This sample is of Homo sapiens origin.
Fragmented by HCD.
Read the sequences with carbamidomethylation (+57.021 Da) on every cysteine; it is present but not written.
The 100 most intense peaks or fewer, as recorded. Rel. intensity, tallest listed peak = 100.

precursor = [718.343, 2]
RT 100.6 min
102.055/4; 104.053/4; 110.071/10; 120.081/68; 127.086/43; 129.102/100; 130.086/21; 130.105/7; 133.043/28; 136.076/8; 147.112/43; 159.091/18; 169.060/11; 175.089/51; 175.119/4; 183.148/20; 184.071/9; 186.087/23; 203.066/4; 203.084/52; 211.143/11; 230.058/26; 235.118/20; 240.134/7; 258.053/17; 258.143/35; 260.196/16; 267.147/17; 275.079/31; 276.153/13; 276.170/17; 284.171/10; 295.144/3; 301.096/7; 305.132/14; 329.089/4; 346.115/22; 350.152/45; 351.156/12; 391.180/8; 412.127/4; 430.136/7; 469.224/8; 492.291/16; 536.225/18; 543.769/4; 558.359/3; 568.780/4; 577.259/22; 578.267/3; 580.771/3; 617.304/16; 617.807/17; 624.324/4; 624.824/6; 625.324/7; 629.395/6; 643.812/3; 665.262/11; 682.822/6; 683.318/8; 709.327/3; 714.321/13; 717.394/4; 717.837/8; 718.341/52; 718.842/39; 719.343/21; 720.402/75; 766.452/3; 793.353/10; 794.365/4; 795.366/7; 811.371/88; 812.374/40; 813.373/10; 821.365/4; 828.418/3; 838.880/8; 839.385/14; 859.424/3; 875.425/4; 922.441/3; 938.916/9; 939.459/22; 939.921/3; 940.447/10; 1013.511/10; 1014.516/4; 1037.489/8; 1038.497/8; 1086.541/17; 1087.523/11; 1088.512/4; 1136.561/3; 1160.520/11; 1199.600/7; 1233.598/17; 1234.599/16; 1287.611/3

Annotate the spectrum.
147.112 = y1 +K | 276.153 = y2 +E | 391.180 = y3 +D | 577.259 = y4 +W | 714.321 = y5 +H | 811.371 = y6 +P | 939.459 = y7 +K | 1086.541 = y8 +F | 543.769 = y8²⁺ | 1233.598 = y9 +F | 617.304 = y9²⁺ | 682.822 = y10²⁺ +M | 203.084 = b2 +AM | 350.152 = b3 +F | 859.424 = b7 | 1160.520 = b9 +WD | 580.771 = b9²⁺ | 129.102 = y1-H2O | 130.086 = y1-NH3 | 258.143 = y2-H2O | 793.353 = y6-H2O | 922.441 = y7-NH3 | 175.089 = a2 | 718.341 = parent²⁺ | 235.118 = int(PH) | 267.147 = int(FF-CO) | 276.170 = int(FK) | 295.144 = int(FF) | 536.225 = int(PHWD) | 665.262 = int(PHWDE) | 102.055 = immonium E | 104.053 = immonium M | 110.071 = immonium H | 120.081 = immonium F | 159.091 = immonium W | 130.105 = y1-H2O M+1 | 351.156 = b3 M+1 | 578.267 = y4 M+1 | 617.807 = y9²⁺ M+1 | 683.318 = y10²⁺ M+1 | 718.842 = parent²⁺ M+1 | 719.343 = parent²⁺ M+2 | 812.374 = y6 M+1 | 813.373 = y6 M+2 | 1234.599 = y9 M+1

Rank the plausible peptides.
  AMFFKPHWDEK [99%]

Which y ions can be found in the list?
y1, y2, y3, y4, y5, y6, y7, y8, y9 and y10.